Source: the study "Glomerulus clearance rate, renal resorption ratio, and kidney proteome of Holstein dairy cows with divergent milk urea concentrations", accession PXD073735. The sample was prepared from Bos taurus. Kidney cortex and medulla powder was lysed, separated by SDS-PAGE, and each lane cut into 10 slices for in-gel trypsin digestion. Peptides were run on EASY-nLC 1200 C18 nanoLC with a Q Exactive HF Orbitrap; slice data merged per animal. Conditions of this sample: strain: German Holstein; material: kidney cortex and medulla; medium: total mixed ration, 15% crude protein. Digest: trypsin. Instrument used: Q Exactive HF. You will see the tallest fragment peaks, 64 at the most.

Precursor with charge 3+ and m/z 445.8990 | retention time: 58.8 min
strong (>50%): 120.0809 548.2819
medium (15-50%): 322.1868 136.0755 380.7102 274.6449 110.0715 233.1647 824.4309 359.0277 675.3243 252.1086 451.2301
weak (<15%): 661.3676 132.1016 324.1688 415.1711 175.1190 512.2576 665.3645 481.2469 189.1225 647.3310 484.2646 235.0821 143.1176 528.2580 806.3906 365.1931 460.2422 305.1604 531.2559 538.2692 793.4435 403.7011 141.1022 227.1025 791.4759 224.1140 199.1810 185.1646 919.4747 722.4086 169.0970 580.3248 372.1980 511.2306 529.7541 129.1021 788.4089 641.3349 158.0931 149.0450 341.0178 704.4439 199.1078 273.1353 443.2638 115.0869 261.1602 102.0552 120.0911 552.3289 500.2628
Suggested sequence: FLNHYLPEFR, firm
Molecular formula: C65H90N16O15
Monoisotopic mass: 1334.6772 Da
Bonds covered: 8 of 9
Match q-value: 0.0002
Neutral mass: 1334.675 Da
Cleavage: one end was not made by the enzyme
Stretches of unproven order: F1-L2
Peak labels:
102.06 E immonium
110.07 H immonium
120.08 F immonium
136.08 Y immonium
158.09 y1-NH3
175.12 y1
199.11 internal PE-CO
224.11 internal NH-CO
227.10 internal PE
233.16 a2
252.11 internal NH
261.16 b2
274.64 y4++
305.16 y2-NH3
322.19 y2
365.19 internal LNH
415.17 internal NHY
451.23 y3
481.25 y7++
484.26 a4
512.26 b4
528.26 internal LNHY
529.75 y8-NH3++
531.26 y4-NH3
538.27 y8++
548.28 y4
647.33 a5
661.37 y5
675.32 b5
788.41 b6
824.43 y6